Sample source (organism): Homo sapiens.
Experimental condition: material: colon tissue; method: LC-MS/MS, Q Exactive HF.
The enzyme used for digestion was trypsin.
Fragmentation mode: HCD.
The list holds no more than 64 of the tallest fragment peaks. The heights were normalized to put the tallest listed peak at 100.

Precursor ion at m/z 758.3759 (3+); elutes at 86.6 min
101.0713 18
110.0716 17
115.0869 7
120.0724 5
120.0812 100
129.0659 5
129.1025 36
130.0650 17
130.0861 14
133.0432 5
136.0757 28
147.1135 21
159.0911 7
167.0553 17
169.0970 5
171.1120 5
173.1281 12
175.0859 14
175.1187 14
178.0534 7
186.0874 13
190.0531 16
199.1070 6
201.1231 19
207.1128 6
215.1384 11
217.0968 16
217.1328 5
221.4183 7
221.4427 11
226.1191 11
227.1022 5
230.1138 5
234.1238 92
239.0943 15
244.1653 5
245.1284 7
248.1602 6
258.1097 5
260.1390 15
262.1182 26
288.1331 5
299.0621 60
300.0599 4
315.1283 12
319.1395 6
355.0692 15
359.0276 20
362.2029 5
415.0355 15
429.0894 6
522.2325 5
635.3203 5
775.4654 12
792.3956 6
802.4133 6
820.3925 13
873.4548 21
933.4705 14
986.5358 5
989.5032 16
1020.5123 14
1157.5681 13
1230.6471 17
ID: NFGQELAQVQHSIGQLC[Carbamidomethyl]NTK selected as M+1, 0.90
Mods: carbamidomethylation on C17
Formula: C96H154N30O32S
Theoretical neutral mass: 2271.1066 Da
Share of listed intensity explained: 45%
Protein match: Thyroid receptor-interacting protein 11 (TRIP11, Q15643)
Protein's organism: Homo sapiens
Neutral mass: 2272.106 Da (M+1 peak)
Order not shown by the fragments: N1-F2, Q4-L6, A7-Q10, G14-Q15
Interpreted peaks: imm F at 120.0812, a2 at 234.1238, y1-H2O at 129.1025, b2 at 262.1182, y1 at 147.1135, imm Q at 101.0713, imm H at 110.0716, y8 at 933.4705, y9 at 1020.5123, y1-NH3 at 130.0861, y7 at 820.3925, y10 at 1157.5681, GQE internal at 315.1283, y14^2+ at 792.3956, y2 at 248.1602, b3 at 319.1395, y3 at 362.2029, y4 at 522.2325, y5 at 635.3203, imm C(cam) at 133.0432